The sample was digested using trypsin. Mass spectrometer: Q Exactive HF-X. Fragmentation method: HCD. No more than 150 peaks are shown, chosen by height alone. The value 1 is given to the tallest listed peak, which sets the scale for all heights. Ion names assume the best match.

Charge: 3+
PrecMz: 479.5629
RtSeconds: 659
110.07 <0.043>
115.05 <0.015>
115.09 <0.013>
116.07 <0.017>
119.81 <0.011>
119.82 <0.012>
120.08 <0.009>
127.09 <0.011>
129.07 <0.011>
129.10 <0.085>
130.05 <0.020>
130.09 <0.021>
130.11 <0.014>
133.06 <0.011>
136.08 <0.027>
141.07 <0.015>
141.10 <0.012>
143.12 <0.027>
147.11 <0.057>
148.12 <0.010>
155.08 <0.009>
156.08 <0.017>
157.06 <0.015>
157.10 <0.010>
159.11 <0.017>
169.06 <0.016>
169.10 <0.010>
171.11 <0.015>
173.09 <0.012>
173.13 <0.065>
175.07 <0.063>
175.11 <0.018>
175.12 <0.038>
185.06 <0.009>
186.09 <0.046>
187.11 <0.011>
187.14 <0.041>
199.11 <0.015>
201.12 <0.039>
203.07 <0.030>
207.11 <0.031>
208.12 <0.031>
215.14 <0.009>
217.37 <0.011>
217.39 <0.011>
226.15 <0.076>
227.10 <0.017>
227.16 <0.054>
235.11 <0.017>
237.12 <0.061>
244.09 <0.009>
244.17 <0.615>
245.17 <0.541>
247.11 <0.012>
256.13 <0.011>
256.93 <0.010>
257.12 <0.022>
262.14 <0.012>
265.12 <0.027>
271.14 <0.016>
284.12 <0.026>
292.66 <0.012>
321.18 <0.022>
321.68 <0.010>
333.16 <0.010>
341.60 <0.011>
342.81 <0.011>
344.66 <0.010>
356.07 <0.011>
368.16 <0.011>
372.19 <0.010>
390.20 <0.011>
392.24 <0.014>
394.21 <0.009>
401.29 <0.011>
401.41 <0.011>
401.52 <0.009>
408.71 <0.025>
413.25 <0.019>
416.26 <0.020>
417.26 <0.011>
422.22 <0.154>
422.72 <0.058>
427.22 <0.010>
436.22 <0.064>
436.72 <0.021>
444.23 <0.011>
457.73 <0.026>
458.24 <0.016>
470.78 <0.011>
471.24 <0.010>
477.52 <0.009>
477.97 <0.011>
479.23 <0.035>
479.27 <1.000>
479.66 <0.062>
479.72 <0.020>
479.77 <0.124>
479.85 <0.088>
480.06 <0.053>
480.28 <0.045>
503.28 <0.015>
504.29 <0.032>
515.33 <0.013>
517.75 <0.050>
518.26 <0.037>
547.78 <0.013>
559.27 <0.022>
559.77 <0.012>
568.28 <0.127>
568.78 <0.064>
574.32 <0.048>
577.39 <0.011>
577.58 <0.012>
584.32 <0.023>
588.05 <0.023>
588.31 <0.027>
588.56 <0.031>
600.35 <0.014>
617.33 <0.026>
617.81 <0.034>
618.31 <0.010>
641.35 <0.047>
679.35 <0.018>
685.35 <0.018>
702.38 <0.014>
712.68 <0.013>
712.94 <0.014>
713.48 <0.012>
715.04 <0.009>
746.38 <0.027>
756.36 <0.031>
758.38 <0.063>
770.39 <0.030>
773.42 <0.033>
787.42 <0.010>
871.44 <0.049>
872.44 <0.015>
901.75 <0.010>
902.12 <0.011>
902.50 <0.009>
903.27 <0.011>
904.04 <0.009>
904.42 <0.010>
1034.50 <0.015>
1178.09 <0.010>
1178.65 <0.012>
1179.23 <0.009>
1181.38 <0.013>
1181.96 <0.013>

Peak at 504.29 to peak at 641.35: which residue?
A residue mass of 137.06, that of histidine (H), matches the observed gap of 137.06.

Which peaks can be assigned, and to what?
y1 +R (175.12), y2 +K[GG] (417.26), y3 +S (504.29), y4 +H (641.35), y4++ (321.18), y5 +E (770.39), y6 +T (871.44), y6++ (436.22), y7 +Y (1034.50), y7++ (517.75), y8++ +T (568.28), y9++ +V (617.81), b2 +DS (203.07), y6-H2O++ (427.22), y8-H2O++ (559.27), b2-H2O (185.06), b3-H2O (284.12), a2 (175.07), int TEH (368.16), H immonium (110.07), Y immonium (136.08), y4++ isotope (321.68), y6++ isotope (436.72), y7++ isotope (518.26), y8-H2O++ isotope (559.77), y8++ isotope (568.78), y9++ isotope (618.31), y6 isotope (872.44)

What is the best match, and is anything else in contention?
{"DSVTYTEHSK[GG]R": "99%"}

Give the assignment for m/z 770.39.
The ion observed at m/z 770.39 is y5. It represents the last 5 residues (EHSKR), charge 1+.

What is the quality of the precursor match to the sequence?
The calculated m/z equals 479.5637; accordingly, the error equals -1.6 ppm.